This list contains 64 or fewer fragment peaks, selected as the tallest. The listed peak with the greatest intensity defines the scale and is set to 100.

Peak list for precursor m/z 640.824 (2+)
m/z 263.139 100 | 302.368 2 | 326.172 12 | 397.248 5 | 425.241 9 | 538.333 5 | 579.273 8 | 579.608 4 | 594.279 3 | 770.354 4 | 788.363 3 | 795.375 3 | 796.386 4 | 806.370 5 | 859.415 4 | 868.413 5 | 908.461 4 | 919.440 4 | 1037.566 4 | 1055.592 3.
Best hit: ITTDYPDIVPF (prob. 0.85)
Molecular formula: C61H89N11O19 | Theoretical neutral mass: 1279.6336 Da | Explained intensity: 69% | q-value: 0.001 | Measured neutral mass: 1279.633 Da | Order not shown by the fragments: I1-Y5, P6-D7, P10-F11
Peak annotations: {"y2": 263.139, "int PDI": 326.172, "int PDIV": 425.241, "b5": 594.279, "b7": 806.370, "b8": 919.440}

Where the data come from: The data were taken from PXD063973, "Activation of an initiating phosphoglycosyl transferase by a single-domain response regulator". The material is from Myxococcus xanthus DK 1622. Sample details: strain: DK1622 background; material: cells. Cleavage enzyme: trypsin. Note that the data were acquired on Orbitrap Exploris 480 with HCD fragmentation.